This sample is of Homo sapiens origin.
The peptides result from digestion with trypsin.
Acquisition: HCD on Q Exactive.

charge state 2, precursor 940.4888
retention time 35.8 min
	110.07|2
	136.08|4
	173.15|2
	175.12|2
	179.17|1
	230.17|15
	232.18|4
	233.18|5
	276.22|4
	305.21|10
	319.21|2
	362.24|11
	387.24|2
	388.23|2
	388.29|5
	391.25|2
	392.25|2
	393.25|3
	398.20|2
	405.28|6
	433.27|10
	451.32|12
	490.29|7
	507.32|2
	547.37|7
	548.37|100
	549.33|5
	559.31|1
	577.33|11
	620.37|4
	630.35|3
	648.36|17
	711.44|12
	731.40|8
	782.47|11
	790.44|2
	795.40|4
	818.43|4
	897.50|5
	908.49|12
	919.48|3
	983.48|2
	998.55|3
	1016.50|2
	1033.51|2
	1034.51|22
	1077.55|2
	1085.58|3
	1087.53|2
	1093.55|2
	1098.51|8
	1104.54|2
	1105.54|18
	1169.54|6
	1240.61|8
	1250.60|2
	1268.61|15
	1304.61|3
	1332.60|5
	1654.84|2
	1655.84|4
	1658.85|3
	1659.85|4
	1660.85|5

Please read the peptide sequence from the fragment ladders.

The precursor at m/z 940.4888, charge 2+, has a neutral mass of 1878.963 Da.

y ladder (C-terminus first), start = water + proton (19.018):
y1 451.32: +432.30 = K(+304.21)
y2 548.37: +97.05 = P
y3 711.44: +163.07 = Y
y4 782.47: +71.03 = A
y5 897.50: +115.03 = D
y6 998.55: +101.05 = T
y7 1085.58: +87.03 = S
From the last y ion to the intact peptide (MH+): 794.39 = a gap that this step does not resolve

b ladder, starting at 1.007 for a proton, read from the N-terminus:
b1 362.24: +361.23 = G with the terminal +304.21
b2 433.27: +71.03 = A
b3 490.29: +57.02 = G
b4 577.33: +87.04 = S
b5 648.36: +71.03 = A
b6 795.40: +147.04 = M(+15.99)
b8 983.48: +188.08 = possibly G + M, or S + T (order not shown)
b9 1098.51: +115.03 = D
b10 1169.54: +71.03 = A
b11 1332.60: +163.06 = Y
From: last b ion; to: whole peptide (MH+ - H2O); difference: 529.36 = possibly K(+304.21) + P (order not shown)

The spectrum matches (+304.21)-GAGSAM(+15.99)STDAYPK(+304.21), whose calculated mass is 1878.964 Da.

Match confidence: confident, 99%
Ion assignments: 451.32 (y1), 548.37 (y2), 711.44 (y3), 782.47 (y4), 897.50 (y5), 998.55 (y6), 1085.58 (y7), 362.24 (b1), 433.27 (b2), 490.29 (b3), 577.33 (b4), 648.36 (b5), 795.40 (b6), 983.48 (b8), 1098.51 (b9), 1169.54 (b10), 1332.60 (b11), 559.31 (b4-H2O), 630.35 (b5-H2O), 731.40 (b6-CH4SO), 818.43 (b7-CH4SO), 919.48 (b8-CH4SO), 1034.51 (b9-CH4SO), 1105.54 (b10-CH4SO), 1268.61 (b11-CH4SO), 405.28 (a2), 549.33 (a4), 620.37 (a5), 1304.61 (a11), 908.49 (precursor-CH4SO 2+), 136.08 (immonium Y), 305.21 (cleaved tag)